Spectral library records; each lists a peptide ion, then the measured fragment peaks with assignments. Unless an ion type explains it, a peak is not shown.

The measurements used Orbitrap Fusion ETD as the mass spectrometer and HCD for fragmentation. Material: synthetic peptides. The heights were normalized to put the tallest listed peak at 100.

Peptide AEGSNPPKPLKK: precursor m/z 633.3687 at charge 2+
<pre>
102.06 (2) "imm E"
129.10 (25) "y1-H2O"
130.09 (10) "y1-NH3"
147.11 (22) "y1"
173.09 (14) "a2"
201.09 (22) "b2"
226.16 (3) "internal PK"
257.20 (4) "y2-H2O"
258.11 (4) "b3"
259.11 (4) "internal GSN"
275.21 (12) "y2"
323.21 (23) "internal PPK"
327.13 (4) "b4-H2O"
339.24 (4) "internal KPL"
345.14 (4) "b4"
404.28 (12) "y7^2"
441.18 (12) "b5-H2O"
459.19 (11) "b5"
461.30 (5) "y8^2"
485.35 (26) "y4"
504.82 (3) "y9^2"
524.82 (5) "y10-NH3^2"
533.33 (31) "y10^2"
597.85 (4) "y11^2"
661.44 (20) "internal PPKPLK"
710.50 (21) "y6"
711.51 (4) "y6 isotope"
807.55 (100) "y7"
904.56 (4) "y8-NH3"
921.59 (11) "y8"
1065.64 (16) "y10"
1119.62 (5) "b11"
</pre>
Conf.: very strong

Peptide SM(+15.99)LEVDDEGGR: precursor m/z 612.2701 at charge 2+
<pre>
171.08 (14) "b2-CH4SO"
175.12 (13) "y1"
235.08 (77) "b2"
243.14 (7) "internal LE"
284.16 (5) "b3-CH4SO"
289.16 (12) "y3"
348.16 (18) "b3"
413.21 (6) "b4-CH4SO"
418.21 (27) "y4"
477.20 (12) "b4"
533.23 (23) "y5"
580.27 (16) "parent-CH4SO^2"
648.26 (44) "y6"
747.33 (60) "y7"
858.36 (9) "y8-H2O"
876.37 (65) "y8"
989.46 (100) "y9"
</pre>
Conf.: very strong

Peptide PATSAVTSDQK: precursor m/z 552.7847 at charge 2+
<pre>
101.07 (6) "imm Q"
129.10 (45) "y1-H2O"
130.09 (10) "y1-NH3"
141.10 (61) "a2"
147.11 (25) "y1"
155.08 (6) "internal AT-H2O"
159.08 (6) "internal SA"
169.10 (73) "b2"
173.09 (7) "internal AT"
175.07 (16) "internal SD-CO"
201.12 (6) "internal VT"
203.07 (6) "internal SD"
257.16 (15) "y2-H2O"
258.15 (34) "y2-NH3"
270.15 (28) "b3"
275.17 (27) "y2"
359.20 (6) "internal TSAV"
390.20 (6) "y3"
410.21 (15) "b5-H2O"
428.21 (6) "b5"
477.23 (18) "y4"
527.29 (5) "b6"
543.78 (43) "parent-H2O^2"
561.26 (7) "y5-NH3"
578.28 (44) "y5"
610.32 (6) "b7-H2O"
677.35 (36) "y6"
748.39 (32) "y7"
812.38 (6) "b9-H2O"
830.40 (7) "b9"
835.42 (55) "y8"
936.47 (100) "y9"
1007.51 (53) "y10"
</pre>
Conf.: very strong

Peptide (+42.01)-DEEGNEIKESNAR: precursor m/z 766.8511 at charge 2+
<pre>
102.06 (25) "imm E"
130.05 (7) "a1"
158.05 (21) "b1"
175.12 (28) "y1"
187.07 (6) "internal EG"
259.09 (22) "a2"
287.09 (37) "b2"
301.12 (12) "internal EGN"
360.20 (6) "y3"
416.13 (8) "b3"
447.23 (43) "y4"
464.75 (6) "y8-H2O^2"
473.15 (10) "b4"
530.78 (7) "y9^2"
559.29 (38) "y10^2"
576.28 (66) "y5"
587.20 (7) "b5"
614.80 (7) "y11-H2O^2"
623.81 (34) "y11^2"
679.33 (10) "y12-H2O^2"
688.33 (35) "y12^2"
704.37 (100) "y6"
716.23 (48) "b6"
757.85 (26) "parent-H2O^2"
817.46 (68) "y7"
946.50 (29) "y8"
1060.54 (21) "y9"
1100.54 (25) "y10-NH3"
1117.56 (56) "y10"
1246.61 (12) "y11"
</pre>
Conf.: strong